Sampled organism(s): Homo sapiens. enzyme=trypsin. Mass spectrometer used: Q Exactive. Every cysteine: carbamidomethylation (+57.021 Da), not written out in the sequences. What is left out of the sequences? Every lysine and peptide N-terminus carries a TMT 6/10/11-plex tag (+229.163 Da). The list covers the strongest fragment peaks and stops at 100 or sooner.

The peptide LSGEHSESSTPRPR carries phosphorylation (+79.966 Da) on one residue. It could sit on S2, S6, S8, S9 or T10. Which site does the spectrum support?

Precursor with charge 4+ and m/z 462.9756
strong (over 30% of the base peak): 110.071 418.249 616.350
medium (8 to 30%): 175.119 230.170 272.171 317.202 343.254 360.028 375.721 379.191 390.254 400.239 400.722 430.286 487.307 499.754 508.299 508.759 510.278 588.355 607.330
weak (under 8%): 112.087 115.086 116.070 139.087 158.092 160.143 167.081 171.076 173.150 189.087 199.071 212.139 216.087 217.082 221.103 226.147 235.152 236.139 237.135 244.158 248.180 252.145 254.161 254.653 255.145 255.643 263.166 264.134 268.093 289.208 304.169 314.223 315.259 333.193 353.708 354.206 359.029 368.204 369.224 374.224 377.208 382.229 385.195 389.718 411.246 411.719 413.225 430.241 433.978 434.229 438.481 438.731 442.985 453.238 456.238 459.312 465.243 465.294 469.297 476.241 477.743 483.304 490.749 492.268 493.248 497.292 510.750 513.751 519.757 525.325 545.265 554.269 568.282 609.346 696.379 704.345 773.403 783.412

Site assignment: S6 (LSGEHS[Phospho]ESSTPRPR). Looking at y7++ at 400.722 and y8++ at 465.243, the match is with S6, not with S8. The fragment evidence, y7++ at 400.722 and y8++ at 465.243, agrees with S6 but not with S9. For b2 at 430.286, b3 at 487.307 and b4 at 616.350, S6 gives a match and placement on S2 gives none.

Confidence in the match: 99%
Marked peaks:
Imm-H: 110.07
Imm-R-NH3: 112.09
y1-NH3: 158.09
ST-H2O internal: 171.08
y1: 175.12
ST internal: 189.09
ES-H2O internal: 199.07
ES internal: 217.08
tag ion: 230.17
y2-H2O: 254.16
y4-NH3++: 254.65
y2-NH3: 255.15
y4++: 263.17
y2: 272.17
a1: 315.26
b1: 343.25
b5-H2O++: 368.20
b5++: 377.21
y7++: 400.72
y3-NH3: 411.25
b6-H3PO4++: 411.72
b2: 430.29
precursor-H3PO4++++: 438.48
precursor-H3PO4++++ 13C: 438.73
y8-H2O++: 456.24
a3: 459.31
y8++: 465.24
b3-H2O: 469.30
b7-H3PO4++: 476.24
b3: 487.31
y9-H3PO4++: 499.75
y4-NH3: 508.30
b8-H3PO4++: 519.76
y4: 525.33
y10-H3PO4++: 568.28
a4: 588.36
y5-NH3: 609.35
b4: 616.35
y6-NH3: 696.38
y7-NH3: 783.41